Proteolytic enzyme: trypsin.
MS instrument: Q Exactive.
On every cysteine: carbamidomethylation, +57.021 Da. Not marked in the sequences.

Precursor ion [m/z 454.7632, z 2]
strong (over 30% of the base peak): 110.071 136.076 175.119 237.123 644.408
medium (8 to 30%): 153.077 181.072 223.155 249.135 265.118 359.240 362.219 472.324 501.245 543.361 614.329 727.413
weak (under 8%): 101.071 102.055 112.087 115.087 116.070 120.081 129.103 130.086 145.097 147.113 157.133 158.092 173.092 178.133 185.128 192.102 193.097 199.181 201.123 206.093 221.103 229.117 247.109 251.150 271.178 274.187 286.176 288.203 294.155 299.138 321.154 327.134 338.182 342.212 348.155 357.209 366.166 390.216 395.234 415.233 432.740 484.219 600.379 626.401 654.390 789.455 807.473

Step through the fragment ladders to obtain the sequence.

Precursor m/z 454.7632, charge 2+, neutral mass 907.512 Da.

y series from the C-terminal end, starting value H2O + H+ (19.018):
y1 175.119: +156.101 = R
y2 288.203: +113.084 = L/I
y3 359.240: +71.037 = A
y4 472.324: +113.084 = L/I
y5 543.361: +71.037 = A
y6 644.408: +101.047 = T
y7 807.473: +163.065 = Y
MH+ minus the last y ion: 101.05 = T

b series, reading in from the N-terminus, initial value a proton (1.007):
b2 265.118: +264.111 = possibly T + Y (order not shown)
b3 366.166: +101.048 = T

The assignment is TYTALALR, and calculation gives its mass as 907.513 Da. These steps cannot tell L from I.

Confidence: high, 99%
Peak labels: 112.087: imm R-17, 136.076: imm Y, 145.097: int. TA-28, 157.133: int. AL-28, 158.092: y1-17, 173.092: int. TA, 175.119: y1, 185.128: int. AL, 237.123: a2, 247.109: b2-18, 265.118: b2, 271.178: y2-17, 286.176: int. TAL, 288.203: y2, 342.212: y3-17, 348.155: b3-18, 359.240: y3, 366.166: b3, 395.234: y7-18^2+, 472.324: y4, 543.361: y5, 626.401: y6-18, 644.408: y6, 789.455: y7-18, 807.473: y7